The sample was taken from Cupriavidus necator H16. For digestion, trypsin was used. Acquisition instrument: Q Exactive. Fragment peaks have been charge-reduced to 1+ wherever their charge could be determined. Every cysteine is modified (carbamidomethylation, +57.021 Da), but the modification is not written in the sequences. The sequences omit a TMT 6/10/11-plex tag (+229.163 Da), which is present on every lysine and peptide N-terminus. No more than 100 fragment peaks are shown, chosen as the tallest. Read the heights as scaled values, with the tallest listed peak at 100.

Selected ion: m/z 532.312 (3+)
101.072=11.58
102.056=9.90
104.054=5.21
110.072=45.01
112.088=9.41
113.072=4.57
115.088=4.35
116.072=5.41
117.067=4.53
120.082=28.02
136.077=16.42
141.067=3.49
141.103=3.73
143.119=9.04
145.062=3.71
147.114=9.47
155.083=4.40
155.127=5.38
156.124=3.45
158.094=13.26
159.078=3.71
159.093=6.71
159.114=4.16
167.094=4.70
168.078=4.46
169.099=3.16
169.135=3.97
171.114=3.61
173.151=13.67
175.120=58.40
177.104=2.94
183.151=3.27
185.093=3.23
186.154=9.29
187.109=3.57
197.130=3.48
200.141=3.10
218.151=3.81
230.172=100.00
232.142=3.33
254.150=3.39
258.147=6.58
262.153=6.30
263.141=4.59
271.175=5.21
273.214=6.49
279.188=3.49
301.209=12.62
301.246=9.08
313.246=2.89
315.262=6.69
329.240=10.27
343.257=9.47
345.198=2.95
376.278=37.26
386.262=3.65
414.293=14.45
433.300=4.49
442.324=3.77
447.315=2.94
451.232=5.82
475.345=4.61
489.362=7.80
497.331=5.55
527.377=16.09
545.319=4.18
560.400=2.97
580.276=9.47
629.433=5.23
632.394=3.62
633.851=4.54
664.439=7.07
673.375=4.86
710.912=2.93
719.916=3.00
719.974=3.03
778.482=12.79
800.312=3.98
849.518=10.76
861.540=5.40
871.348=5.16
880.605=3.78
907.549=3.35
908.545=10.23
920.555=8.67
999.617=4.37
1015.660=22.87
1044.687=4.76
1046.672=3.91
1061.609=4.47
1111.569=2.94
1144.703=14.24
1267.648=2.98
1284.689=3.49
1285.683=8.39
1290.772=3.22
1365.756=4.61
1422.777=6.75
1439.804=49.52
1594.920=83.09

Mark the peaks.
175.120 = y1 +R, 451.232 = y3 +FE, 580.276 = y4 +E, 633.851 = y8++, 329.240 = b1 +V, 442.324 = b2 +I, 1015.660 = b5 +TKD, 1144.703 = b6 +E, 710.912 = b8++ +FE, 158.094 = y1-NH3, 301.246 = a1, 1594.920 = parent, 102.056 = immonium E, 112.088 = immonium R-NH3, 120.082 = immonium F, 230.172 = cleaved tag

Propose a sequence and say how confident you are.
VITKDEFER (0.95)

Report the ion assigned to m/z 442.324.
Peak at m/z 442.324, assigned b2: the first 2 residues (VI), charge 1+.

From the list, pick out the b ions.
b1, b2, b5, b6 and b8.

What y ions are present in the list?
y1, y3, y4 and y8.

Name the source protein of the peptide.
Insulinase family protein (H16_A0364, Q0KEQ6), residues 192 to 200.